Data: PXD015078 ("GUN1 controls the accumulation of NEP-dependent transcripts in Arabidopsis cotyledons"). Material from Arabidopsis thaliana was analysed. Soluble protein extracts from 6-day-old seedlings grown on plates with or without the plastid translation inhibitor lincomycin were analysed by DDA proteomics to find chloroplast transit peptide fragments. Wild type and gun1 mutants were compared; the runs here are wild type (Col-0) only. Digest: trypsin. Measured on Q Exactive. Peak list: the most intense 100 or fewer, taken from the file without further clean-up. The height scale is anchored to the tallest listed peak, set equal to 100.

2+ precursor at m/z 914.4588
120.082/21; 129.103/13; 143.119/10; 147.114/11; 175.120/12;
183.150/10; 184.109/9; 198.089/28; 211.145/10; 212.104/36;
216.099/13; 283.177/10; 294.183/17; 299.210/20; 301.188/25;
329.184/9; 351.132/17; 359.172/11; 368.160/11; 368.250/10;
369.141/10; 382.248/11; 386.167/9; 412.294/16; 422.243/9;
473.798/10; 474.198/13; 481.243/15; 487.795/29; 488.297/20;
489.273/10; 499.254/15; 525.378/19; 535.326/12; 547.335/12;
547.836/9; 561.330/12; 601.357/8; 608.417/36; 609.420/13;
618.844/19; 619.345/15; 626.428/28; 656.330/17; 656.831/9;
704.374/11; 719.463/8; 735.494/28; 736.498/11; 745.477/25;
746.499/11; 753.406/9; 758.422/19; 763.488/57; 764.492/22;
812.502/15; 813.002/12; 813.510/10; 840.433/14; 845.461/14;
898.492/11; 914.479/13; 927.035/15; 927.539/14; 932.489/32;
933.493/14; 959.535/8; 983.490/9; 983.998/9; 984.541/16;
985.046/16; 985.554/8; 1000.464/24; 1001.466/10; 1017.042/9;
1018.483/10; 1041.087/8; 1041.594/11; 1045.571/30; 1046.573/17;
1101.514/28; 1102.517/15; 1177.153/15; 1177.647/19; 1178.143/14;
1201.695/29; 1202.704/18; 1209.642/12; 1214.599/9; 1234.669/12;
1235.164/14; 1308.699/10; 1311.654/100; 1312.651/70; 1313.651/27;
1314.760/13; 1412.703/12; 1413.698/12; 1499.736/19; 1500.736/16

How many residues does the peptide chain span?
17 residues in total.

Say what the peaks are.
147.114 [y1+], 294.183 [y2+], 422.243 [y3+], 535.326 [y4+], 753.406 [y6+], 840.433 [y7+], 1000.464 [y8+], 1101.514 [y9+], 1214.599 [y10+], 1311.654 [y11+], 656.330 [y11++], 1412.703 [y12+], 1499.736 [y13+], 216.099 [b3+], 329.184 [b4+], 129.103 [y1-H2O+], 198.089 [b3-H2O+], 499.254 [b6-H2O+], 301.188 [a4+], 120.082 [immonium F], 656.831 [y11++ 13C], 1001.466 [y8+ 13C], 1102.517 [y9+ 13C], 1312.651 [y11+ 13C], 1313.651 [y11+ 13C2], 1413.698 [y12+ 13C], 1500.736 [y13+ 13C]

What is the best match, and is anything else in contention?
GTGLSTPLTC(+57.02)SSMLQFK (0.99)

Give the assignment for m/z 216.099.
m/z 216.099: b3+, the first 3 residues (GTG), charge 1+.

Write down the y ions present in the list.
y1, y2, y3, y4, y6, y7, y8, y9, y10, y11, y12 and y13.